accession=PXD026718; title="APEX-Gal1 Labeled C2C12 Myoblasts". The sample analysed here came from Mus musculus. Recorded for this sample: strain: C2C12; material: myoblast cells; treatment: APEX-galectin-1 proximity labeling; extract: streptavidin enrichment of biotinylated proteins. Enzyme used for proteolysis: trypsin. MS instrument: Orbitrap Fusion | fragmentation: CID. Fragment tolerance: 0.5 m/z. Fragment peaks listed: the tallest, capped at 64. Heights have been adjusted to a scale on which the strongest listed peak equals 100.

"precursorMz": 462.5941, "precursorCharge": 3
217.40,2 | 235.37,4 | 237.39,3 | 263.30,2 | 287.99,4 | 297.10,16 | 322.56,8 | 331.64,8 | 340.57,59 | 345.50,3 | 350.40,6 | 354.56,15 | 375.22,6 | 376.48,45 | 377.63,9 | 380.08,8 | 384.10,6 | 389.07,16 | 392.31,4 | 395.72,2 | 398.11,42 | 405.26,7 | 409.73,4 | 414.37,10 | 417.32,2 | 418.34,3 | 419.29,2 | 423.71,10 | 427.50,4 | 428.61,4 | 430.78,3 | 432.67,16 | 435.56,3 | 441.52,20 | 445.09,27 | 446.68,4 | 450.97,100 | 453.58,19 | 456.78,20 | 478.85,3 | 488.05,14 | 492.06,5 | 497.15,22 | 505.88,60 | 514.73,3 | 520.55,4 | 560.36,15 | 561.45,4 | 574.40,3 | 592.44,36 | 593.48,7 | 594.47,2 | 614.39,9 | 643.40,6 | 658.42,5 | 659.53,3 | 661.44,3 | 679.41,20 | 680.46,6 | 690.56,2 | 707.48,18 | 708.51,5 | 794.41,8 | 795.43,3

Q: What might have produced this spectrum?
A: SK(tmt)DFSSEK(tmt)
Certainty: 95%
Other possibilities: none in contention

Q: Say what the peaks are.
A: y(1) (376.48) | y(3) (592.44) | y(4) (679.41) | y(4)^2+ (340.57) | b(3) (560.36) | b(4) (707.48) | b(4)^2+ (354.56) | b(5) (794.41) | b(5)^2+ (398.11) | b(6)^2+ (441.52) | b(7)^2+ (505.88) | y(3)-H2O (574.40) | a(2) (417.32) | prec-H2O^3+ (456.78) | y(1) iso1 (377.63) | b(3) iso1 (561.45) | y(3) iso1 (593.48) | y(4) iso1 (680.46) | b(4) iso1 (708.51) | b(5) iso1 (795.43)

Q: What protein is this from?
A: Monocarboxylate transporter 1 (Slc16a1, P53986), residues 283 to 290.

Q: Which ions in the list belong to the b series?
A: b3, b4, b5, b6 and b7.

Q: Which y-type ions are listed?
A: y1, y3 and y4.